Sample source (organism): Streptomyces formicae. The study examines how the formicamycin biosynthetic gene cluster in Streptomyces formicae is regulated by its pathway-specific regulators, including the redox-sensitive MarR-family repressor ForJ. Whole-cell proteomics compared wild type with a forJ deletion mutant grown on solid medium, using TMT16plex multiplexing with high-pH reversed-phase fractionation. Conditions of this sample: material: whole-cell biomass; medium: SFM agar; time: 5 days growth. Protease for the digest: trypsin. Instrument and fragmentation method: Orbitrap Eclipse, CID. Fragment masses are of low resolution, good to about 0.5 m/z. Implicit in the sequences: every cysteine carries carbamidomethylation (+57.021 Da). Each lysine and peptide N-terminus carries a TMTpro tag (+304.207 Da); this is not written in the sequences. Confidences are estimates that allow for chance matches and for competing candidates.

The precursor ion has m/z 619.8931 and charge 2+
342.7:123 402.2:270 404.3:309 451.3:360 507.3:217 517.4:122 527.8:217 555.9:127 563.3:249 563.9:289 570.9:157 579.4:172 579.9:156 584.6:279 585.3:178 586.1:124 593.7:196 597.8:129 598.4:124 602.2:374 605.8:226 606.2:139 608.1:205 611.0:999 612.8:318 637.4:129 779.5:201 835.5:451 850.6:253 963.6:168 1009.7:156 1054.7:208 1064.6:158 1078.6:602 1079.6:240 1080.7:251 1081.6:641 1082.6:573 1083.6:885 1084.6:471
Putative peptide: VLYVALTR (near certain, 99%)
Modifications: only the fixed ones | Mass error: -0.2 ppm | Order not shown by the fragments: Y3-V4
Peak identities:
342.7 123 ?
402.2 270 ?
404.3 309 b1
451.3 360 ?
507.3 217 ?
517.4 122 b2
527.8 217 ?
555.9 127 ?
563.3 249 ?
563.9 289 ?
570.9 157 ?
579.4 172 ?
579.9 156 ?
584.6 279 ?
585.3 178 ?
586.1 124 ?
593.7 196 ?
597.8 129 ?
598.4 124 ?
602.2 374 ?
605.8 226 ?
606.2 139 ?
608.1 205 ?
611.0 999 prec-18^2+
612.8 318 ?
637.4 129 ?
779.5 201 b4
835.5 451 y7
850.6 253 b5
963.6 168 b6
1009.7 156 ?
1054.7 208 ?
1064.6 158 b7
1078.6 602 ?
1079.6 240 ?
1080.7 251 ?
1081.6 641 ?
1082.6 573 ?
1083.6 885 ?
1084.6 471 ?